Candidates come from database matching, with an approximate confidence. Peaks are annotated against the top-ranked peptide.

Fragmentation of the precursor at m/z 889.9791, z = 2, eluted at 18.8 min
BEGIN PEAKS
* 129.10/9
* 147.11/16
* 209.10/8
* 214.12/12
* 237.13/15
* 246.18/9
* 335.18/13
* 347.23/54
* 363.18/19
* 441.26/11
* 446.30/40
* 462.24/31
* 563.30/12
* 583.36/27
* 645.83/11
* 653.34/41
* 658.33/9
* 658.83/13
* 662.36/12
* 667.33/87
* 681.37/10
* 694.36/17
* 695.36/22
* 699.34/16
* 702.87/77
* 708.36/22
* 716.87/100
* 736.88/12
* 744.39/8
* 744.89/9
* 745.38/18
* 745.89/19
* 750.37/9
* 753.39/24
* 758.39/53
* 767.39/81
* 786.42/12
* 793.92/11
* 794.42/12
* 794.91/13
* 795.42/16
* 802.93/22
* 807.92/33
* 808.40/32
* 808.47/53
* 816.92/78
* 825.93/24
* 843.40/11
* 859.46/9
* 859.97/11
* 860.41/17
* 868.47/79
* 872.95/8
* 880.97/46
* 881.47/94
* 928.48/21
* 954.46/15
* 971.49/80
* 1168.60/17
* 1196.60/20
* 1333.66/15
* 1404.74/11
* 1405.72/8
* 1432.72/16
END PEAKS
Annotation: 147.11 (y1 +K), 246.18 (y2 +V), 347.23 (y3 +T), 446.30 (y4 +V), 583.36 (y5 +H), 214.12 (b2 +[Carbamyl]-AV), 441.26 (b4 +AR), 699.34 (b6 +EE), 843.40 (b8 +SG), 971.49 (b9 +K), 1196.60 (b12 +PGA), 1333.66 (b13 +H), 667.33 (b13++), 1432.72 (b14 +V), 716.87 (b14++), 767.39 (b15++ +T), 816.92 (b16++ +V), 129.10 (y1-H2O), 954.46 (b9-NH3), 658.33 (b13-H2O++), 708.36 (b14-NH3++), 758.39 (b15-H2O++), 807.92 (b16-H2O++), 1168.60 (a12), 1404.74 (a14), 880.97 (p-H2O++), 881.47 (p-NH3++), 209.10 (int. AH), 237.13 (int. HV), 363.18 (int. PGAH), 462.24 (int. PGAHV), 563.30 (int. PGAHVT), 658.83 (b13-H2O++ isotope)
Match: [Carbamyl]-AVAREESGKPGAHVTVK (99%)
Monoisotopic mass: 1777.9435 Da | Error: +0.1 ppm | Bond coverage: 10 of 16 | Protein's organism: Homo sapiens | Observed mass: 1777.944 Da

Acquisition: Taxonomy: Homo sapiens. Sample details: clinical group: histologically normal; time: fetal; material: testis; extract: basic reversed-phase peptide fractionation; method: basic reversed-phase fractionation, LTQ Orbitrap Elite; fraction: 09. The proteins had been digested by trypsin. Frag. method: HCD.